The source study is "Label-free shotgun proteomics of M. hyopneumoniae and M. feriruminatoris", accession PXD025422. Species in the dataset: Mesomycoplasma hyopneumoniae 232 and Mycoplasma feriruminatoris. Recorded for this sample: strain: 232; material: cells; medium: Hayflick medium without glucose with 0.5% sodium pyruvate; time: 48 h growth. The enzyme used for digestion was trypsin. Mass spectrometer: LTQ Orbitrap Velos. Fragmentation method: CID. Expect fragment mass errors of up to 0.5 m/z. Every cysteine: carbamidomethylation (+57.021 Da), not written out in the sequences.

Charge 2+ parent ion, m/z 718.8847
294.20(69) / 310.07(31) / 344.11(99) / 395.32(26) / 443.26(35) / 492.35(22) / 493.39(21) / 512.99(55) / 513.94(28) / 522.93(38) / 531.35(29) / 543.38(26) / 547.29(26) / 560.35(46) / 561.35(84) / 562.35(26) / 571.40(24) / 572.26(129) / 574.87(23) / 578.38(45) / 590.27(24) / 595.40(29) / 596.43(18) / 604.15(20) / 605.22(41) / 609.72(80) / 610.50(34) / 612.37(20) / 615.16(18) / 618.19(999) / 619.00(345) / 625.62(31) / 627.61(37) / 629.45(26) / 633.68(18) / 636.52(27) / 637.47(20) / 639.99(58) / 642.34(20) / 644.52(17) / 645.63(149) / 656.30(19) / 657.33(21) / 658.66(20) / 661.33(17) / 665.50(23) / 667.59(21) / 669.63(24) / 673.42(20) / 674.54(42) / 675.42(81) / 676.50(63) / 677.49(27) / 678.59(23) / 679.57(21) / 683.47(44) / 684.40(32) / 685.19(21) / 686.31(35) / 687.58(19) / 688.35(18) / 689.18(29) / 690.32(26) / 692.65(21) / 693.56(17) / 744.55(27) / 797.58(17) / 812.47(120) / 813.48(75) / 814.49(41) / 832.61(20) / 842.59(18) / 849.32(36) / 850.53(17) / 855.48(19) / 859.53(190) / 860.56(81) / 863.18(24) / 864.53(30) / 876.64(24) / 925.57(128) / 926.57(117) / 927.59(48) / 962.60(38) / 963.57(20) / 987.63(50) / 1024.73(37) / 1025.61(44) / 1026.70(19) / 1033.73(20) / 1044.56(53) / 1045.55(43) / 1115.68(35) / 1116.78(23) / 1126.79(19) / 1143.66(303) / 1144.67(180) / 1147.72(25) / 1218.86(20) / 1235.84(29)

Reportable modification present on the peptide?
No modifications to list.

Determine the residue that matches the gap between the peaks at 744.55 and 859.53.
Spacing 114.98 -> aspartate (D), residue mass 115.03.

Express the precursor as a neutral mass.
That works out to 1435.755 Da: (m/z − 1.00728) × 2.

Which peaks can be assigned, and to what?
294.20 -> y2 +KF, 578.38 -> y5 +QGV, 962.60 -> y8 +LRD, 1147.72 -> y10 +NA, 744.55 -> b7, 859.53 -> b8 +D, 987.63 -> b9 +Q, 1044.56 -> b10 +G, 1143.66 -> b11 +V, 572.26 -> b11++, 561.35 -> y5-NH3, 675.42 -> y6-H2O, 571.40 -> b6-NH3, 1115.68 -> a11, 562.35 -> y5-NH3 iso1, 860.56 -> b8 iso1, 963.57 -> y8 iso1, 1045.55 -> b10 iso1, 1144.67 -> b11 iso1

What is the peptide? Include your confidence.
AFANALRDQGVKF (0.99)